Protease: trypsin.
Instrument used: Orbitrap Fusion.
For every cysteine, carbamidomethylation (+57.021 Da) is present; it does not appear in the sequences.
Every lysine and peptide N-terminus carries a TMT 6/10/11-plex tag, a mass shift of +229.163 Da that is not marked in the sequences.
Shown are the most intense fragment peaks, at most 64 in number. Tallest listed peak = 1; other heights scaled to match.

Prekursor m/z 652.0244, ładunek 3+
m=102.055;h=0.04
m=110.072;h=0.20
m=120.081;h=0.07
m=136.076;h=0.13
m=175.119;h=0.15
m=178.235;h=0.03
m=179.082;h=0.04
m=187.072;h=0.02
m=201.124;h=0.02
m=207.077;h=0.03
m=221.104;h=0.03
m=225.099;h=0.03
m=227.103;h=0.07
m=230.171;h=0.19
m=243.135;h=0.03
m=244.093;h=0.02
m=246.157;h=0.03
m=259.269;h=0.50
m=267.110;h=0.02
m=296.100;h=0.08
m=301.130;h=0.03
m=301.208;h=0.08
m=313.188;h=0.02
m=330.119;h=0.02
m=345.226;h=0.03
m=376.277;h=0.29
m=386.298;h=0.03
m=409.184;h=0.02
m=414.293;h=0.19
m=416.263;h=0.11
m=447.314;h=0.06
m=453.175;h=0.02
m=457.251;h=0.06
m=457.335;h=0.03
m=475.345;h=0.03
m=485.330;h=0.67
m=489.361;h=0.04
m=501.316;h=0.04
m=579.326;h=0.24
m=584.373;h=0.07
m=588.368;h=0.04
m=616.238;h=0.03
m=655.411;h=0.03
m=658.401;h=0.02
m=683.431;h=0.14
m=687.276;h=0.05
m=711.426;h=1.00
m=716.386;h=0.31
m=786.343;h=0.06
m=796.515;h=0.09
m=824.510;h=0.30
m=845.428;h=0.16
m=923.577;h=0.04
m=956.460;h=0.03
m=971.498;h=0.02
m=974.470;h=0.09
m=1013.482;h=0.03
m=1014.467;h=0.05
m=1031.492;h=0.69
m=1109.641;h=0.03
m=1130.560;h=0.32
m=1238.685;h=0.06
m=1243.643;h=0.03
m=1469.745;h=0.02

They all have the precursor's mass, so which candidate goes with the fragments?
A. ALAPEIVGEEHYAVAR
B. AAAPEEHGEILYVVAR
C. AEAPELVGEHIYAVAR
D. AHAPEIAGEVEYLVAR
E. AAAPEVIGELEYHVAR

A: ALAPEIVGEEHYAVAR. Counting the matched b and y ions gives 20 for A, 4 for B, 6 for C, 4 for D and 4 for E.

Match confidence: 99%
Peaks accounted for:
imm(E) 102.055
imm(H) 110.072
imm(Y) 136.076
y1 175.119
int GE 187.072
int PE 227.103
intact tag 230.171
int EI 243.135
y2 246.157
int EH 267.110
int HY 301.130
b1 301.208
y3 345.226
a2 386.298
b2 414.293
y4 416.263
int GEEH 453.175
a3 457.335
b3 485.330
y5 579.326
a5 683.431
b5 711.426
y6 716.386
a6 796.515
b6 824.510
y7 845.428
b7 923.577
y8-H2O 956.460
y8 974.470
y9-H2O 1013.482
y9-NH3 1014.467
y9 1031.492
b9 1109.641
y10 1130.560
b10 1238.685
y11 1243.643
y13 1469.745